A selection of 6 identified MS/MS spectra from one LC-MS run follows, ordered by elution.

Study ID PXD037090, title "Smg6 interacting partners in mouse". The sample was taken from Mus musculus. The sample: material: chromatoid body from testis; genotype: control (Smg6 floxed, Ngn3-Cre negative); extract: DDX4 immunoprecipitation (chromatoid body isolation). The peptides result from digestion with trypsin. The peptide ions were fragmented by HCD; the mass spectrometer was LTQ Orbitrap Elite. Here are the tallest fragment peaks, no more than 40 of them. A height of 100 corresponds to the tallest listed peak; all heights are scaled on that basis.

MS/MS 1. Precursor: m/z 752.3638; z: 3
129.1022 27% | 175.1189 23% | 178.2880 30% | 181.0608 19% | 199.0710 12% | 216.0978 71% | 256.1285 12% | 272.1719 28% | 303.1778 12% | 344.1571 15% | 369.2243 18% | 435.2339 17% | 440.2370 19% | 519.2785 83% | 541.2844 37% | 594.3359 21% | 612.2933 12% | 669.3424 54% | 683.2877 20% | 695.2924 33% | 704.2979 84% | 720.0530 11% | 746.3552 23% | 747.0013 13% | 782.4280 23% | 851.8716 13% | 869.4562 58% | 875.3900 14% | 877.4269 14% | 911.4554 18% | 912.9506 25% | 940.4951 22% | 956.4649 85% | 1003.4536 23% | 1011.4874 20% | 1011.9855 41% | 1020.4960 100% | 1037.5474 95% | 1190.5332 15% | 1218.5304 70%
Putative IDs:
1) SQQSAERSQSEPASIQTHAGR [0.99]
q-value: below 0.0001
Peak assignments:
129.1022 27% (?) | 175.1189 23% (y1+) | 178.2880 30% (?) | 181.0608 19% (?) | 199.0710 12% (b2-NH3+) | 216.0978 71% (b2+) | 256.1285 12% (internal-PAS) | 272.1719 28% (?) | 303.1778 12% (y3+) | 344.1571 15% (b3+) | 369.2243 18% (?) | 435.2339 17% (y8++) | 440.2370 19% (y4+) | 519.2785 83% (y10++) | 541.2844 37% (y5+) | 594.3359 21% (?) | 612.2933 12% (?) | 669.3424 54% (y6+) | 683.2877 20% (?) | 695.2924 33% (?) | 704.2979 84% (?) | 720.0530 11% (?) | 746.3552 23% (precursor-H2O+++) | 747.0013 13% (?) | 782.4280 23% (y7+) | 851.8716 13% (?) | 869.4562 58% (y8+) | 875.3900 14% (?) | 877.4269 14% (y16++) | 911.4554 18% (?) | 912.9506 25% (y17++) | 940.4951 22% (y9+) | 956.4649 85% (y18++) | 1003.4536 23% (?) | 1011.4874 20% (y19-H2O++) | 1011.9855 41% (y19-NH3++) | 1020.4960 100% (y19++) | 1037.5474 95% (y10+) | 1190.5332 15% (a11+) | 1218.5304 70% (b11+)

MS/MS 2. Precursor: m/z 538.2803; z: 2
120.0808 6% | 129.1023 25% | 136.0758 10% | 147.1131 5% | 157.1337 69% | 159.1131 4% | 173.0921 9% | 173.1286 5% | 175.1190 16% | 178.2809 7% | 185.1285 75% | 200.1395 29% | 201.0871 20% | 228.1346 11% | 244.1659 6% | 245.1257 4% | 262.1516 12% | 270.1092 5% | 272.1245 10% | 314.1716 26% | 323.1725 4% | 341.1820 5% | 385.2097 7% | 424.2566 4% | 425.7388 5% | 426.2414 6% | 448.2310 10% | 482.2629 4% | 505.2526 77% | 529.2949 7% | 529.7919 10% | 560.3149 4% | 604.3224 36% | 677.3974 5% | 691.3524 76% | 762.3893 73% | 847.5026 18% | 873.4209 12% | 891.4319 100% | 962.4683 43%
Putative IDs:
1) LAEASVGWSR [0.99]
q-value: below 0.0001
Peak assignments:
120.0808 6% (?) | 129.1023 25% (?) | 136.0758 10% (?) | 147.1131 5% (?) | 157.1337 69% (a2+) | 159.1131 4% (?) | 173.0921 9% (internal-AE-CO) | 173.1286 5% (?) | 175.1190 16% (y1+) | 178.2809 7% (?) | 185.1285 75% (b2+) | 200.1395 29% (?) | 201.0871 20% (internal-AE) | 228.1346 11% (?) | 244.1659 6% (?) | 245.1257 4% (y2-NH3+) | 262.1516 12% (y2+) | 270.1092 5% (?) | 272.1245 10% (internal-AEA) | 314.1716 26% (b3+) | 323.1725 4% (?) | 341.1820 5% (?) | 385.2097 7% (b4+) | 424.2566 4% (?) | 425.7388 5% (?) | 426.2414 6% (?) | 448.2310 10% (y3+) | 482.2629 4% (?) | 505.2526 77% (y4+) | 529.2949 7% (?) | 529.7919 10% (?) | 560.3149 4% (?) | 604.3224 36% (y5+) | 677.3974 5% (?) | 691.3524 76% (y6+) | 762.3893 73% (y7+) | 847.5026 18% (?) | 873.4209 12% (y8-H2O+) | 891.4319 100% (y8+) | 962.4683 43% (y9+)

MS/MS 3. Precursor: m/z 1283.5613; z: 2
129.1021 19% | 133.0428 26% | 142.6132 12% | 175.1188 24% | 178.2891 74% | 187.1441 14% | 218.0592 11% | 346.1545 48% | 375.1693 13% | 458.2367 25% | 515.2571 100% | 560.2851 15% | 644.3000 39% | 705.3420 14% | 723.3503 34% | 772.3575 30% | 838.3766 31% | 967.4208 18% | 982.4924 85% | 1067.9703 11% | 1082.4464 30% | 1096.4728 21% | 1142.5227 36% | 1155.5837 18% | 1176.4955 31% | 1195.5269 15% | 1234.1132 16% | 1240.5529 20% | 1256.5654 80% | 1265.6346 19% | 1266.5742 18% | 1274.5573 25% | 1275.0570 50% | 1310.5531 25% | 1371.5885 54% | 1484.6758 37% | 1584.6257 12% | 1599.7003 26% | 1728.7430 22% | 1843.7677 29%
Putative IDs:
1) TLC(cam)GKYDEDIDNC(cam)PLQEGPGER [0.99]
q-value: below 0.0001
Peak assignments:
129.1021 19% (?) | 133.0428 26% (imm. C(cam)) | 142.6132 12% (?) | 175.1188 24% (y1+) | 178.2891 74% (?) | 187.1441 14% (a2+) | 218.0592 11% (internal-C(cam)G) | 346.1545 48% (internal-C(cam)GK) | 375.1693 13% (b3+) | 458.2367 25% (y4+) | 515.2571 100% (y5+) | 560.2851 15% (b5+) | 644.3000 39% (y6+) | 705.3420 14% (b6-H2O+) | 723.3503 34% (b6+) | 772.3575 30% (y7+) | 838.3766 31% (b7+) | 967.4208 18% (b8+) | 982.4924 85% (y9+) | 1067.9703 11% (y18++) | 1082.4464 30% (b9+) | 1096.4728 21% (y19++) | 1142.5227 36% (y10+) | 1155.5837 18% (?) | 1176.4955 31% (y20++) | 1195.5269 15% (b10+) | 1234.1132 16% (?) | 1240.5529 20% (?) | 1256.5654 80% (y11+) | 1265.6346 19% (?) | 1266.5742 18% (?) | 1274.5573 25% (precursor-H2O++) | 1275.0570 50% (precursor-NH3++) | 1310.5531 25% (b11+) | 1371.5885 54% (y12+) | 1484.6758 37% (y13+) | 1584.6257 12% (b13+) | 1599.7003 26% (y14+) | 1728.7430 22% (y15+) | 1843.7677 29% (y16+)

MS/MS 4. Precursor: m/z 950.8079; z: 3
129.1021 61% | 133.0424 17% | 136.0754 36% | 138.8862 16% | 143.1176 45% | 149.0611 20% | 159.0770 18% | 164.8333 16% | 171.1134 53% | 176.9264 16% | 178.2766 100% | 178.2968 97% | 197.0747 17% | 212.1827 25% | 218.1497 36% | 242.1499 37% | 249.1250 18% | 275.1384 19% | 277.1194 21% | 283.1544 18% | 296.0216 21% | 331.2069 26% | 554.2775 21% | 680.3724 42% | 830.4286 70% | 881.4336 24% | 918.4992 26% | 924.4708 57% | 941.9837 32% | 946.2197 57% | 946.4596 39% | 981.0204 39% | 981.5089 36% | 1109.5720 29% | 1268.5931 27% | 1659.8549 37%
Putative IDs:
1) GLASGC(cam)SGSLLSTPVC(cam)NPNKAVFTVDAK [0.90]
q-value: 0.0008
Peak assignments:
129.1021 61% (y1-H2O+) | 133.0424 17% (imm. C(cam)) | 136.0754 36% (?) | 138.8862 16% (?) | 143.1176 45% (a2+) | 149.0611 20% (?) | 159.0770 18% (?) | 164.8333 16% (?) | 171.1134 53% (b2+) | 176.9264 16% (?) | 178.2766 100% (?) | 178.2968 97% (?) | 197.0747 17% (?) | 212.1827 25% (?) | 218.1497 36% (y2+) | 242.1499 37% (b3+) | 249.1250 18% (?) | 275.1384 19% (?) | 277.1194 21% (?) | 283.1544 18% (?) | 296.0216 21% (?) | 331.2069 26% (?) | 554.2775 21% (?) | 680.3724 42% (y6+) | 830.4286 70% (y15++) | 881.4336 24% (?) | 918.4992 26% (?) | 924.4708 57% (y17++) | 941.9837 32% (?) | 946.2197 57% (?) | 946.4596 39% (?) | 981.0204 39% (y18++) | 981.5089 36% (?) | 1109.5720 29% (y21++) | 1268.5931 27% (?) | 1659.8549 37% (y15+)

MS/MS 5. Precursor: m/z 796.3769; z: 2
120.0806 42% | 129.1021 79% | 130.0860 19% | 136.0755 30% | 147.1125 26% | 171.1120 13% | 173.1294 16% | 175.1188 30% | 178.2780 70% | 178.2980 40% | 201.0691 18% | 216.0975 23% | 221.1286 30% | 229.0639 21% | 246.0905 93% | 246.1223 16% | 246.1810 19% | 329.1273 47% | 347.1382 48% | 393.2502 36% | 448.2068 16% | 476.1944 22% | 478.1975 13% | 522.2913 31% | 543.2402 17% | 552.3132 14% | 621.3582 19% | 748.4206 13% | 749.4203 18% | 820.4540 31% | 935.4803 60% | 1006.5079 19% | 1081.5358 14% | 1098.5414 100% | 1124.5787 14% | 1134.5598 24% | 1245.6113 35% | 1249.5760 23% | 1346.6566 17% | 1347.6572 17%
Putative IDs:
1) MNTFYDAQVEFVK [0.99]
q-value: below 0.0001
Peak assignments:
120.0806 42% (imm. F) | 129.1021 79% (y1-H2O+) | 130.0860 19% (y1-NH3+) | 136.0755 30% (imm. Y) | 147.1125 26% (y1+) | 171.1120 13% (?) | 173.1294 16% (?) | 175.1188 30% (?) | 178.2780 70% (?) | 178.2980 40% (?) | 201.0691 18% (?) | 216.0975 23% (internal-NT) | 221.1286 30% (?) | 229.0639 21% (b2-NH3+) | 246.0905 93% (b2+) | 246.1223 16% (?) | 246.1810 19% (y2+) | 329.1273 47% (b3-H2O+) | 347.1382 48% (b3+) | 393.2502 36% (y3+) | 448.2068 16% (?) | 476.1944 22% (b4-H2O+) | 478.1975 13% (?) | 522.2913 31% (y4+) | 543.2402 17% (?) | 552.3132 14% (?) | 621.3582 19% (y5+) | 748.4206 13% (?) | 749.4203 18% (y6+) | 820.4540 31% (y7+) | 935.4803 60% (y8+) | 1006.5079 19% (?) | 1081.5358 14% (?) | 1098.5414 100% (y9+) | 1124.5787 14% (?) | 1134.5598 24% (?) | 1245.6113 35% (y10+) | 1249.5760 23% (?) | 1346.6566 17% (y11+) | 1347.6572 17% (y11+ isotope)

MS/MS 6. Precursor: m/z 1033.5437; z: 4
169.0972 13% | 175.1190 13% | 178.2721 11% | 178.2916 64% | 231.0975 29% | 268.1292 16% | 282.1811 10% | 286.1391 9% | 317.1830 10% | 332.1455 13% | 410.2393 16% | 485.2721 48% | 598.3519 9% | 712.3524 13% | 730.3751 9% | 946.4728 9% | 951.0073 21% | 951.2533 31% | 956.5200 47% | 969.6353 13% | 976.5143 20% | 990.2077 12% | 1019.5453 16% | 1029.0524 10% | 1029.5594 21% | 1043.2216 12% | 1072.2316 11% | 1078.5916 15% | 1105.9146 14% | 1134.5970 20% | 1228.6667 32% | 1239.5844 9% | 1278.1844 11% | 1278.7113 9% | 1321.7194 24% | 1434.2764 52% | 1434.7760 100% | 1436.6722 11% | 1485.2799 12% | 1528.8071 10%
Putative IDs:
1) TETPSTISTSASTPQSVSNVVHYLALALFQIEQGIERR [0.90]
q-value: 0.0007
Peak assignments:
169.0972 13% (?) | 175.1190 13% (y1+) | 178.2721 11% (?) | 178.2916 64% (?) | 231.0975 29% (b2+) | 268.1292 16% (internal-TPS-H2O) | 282.1811 10% (?) | 286.1391 9% (internal-TPS) | 317.1830 10% (?) | 332.1455 13% (b3+) | 410.2393 16% (?) | 485.2721 48% (?) | 598.3519 9% (?) | 712.3524 13% (b7-H2O+) | 730.3751 9% (b7+) | 946.4728 9% (?) | 951.0073 21% (?) | 951.2533 31% (?) | 956.5200 47% (y25+++) | 969.6353 13% (?) | 976.5143 20% (?) | 990.2077 12% (y26+++) | 1019.5453 16% (?) | 1029.0524 10% (y17++) | 1029.5594 21% (y17++ isotope) | 1043.2216 12% (?) | 1072.2316 11% (?) | 1078.5916 15% (y18++) | 1105.9146 14% (?) | 1134.5970 20% (y31+++) | 1228.6667 32% (y21++) | 1239.5844 9% (?) | 1278.1844 11% (y22++) | 1278.7113 9% (?) | 1321.7194 24% (y23++) | 1434.2764 52% (y25++) | 1434.7760 100% (y25++ isotope) | 1436.6722 11% (?) | 1485.2799 12% (?) | 1528.8071 10% (?)